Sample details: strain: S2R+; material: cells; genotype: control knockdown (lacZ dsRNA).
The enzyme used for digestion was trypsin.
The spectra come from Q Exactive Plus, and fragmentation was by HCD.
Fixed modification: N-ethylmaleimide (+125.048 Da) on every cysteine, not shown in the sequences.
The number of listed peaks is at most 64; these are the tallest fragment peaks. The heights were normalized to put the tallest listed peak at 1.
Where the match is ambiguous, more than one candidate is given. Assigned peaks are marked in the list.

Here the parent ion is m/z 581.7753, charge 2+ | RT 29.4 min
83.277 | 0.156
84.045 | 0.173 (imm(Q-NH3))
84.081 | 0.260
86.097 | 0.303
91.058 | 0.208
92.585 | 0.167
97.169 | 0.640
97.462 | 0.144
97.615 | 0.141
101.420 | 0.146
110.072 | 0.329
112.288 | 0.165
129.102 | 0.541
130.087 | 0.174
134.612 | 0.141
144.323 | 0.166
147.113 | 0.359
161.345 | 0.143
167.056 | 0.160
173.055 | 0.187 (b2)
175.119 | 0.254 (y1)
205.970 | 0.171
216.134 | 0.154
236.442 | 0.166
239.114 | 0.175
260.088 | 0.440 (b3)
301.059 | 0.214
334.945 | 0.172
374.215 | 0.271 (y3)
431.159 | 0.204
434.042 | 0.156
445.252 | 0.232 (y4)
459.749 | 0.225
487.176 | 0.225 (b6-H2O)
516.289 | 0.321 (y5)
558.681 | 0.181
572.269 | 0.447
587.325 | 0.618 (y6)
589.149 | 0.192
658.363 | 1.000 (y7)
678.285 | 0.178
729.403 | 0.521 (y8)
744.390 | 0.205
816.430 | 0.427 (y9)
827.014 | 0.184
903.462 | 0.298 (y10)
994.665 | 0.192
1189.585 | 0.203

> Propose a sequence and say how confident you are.
#1 DGSSSAAAAAAQR - near certain

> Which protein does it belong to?
Ras-related protein Rab-30 (Rab30, Q9VM50), residues 175 to 187.

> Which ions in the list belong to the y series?
y1, y3, y4, y5, y6, y7, y8, y9 and y10.

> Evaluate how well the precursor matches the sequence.
The theoretical m/z is 581.7760, which gives an error of -1.2 ppm.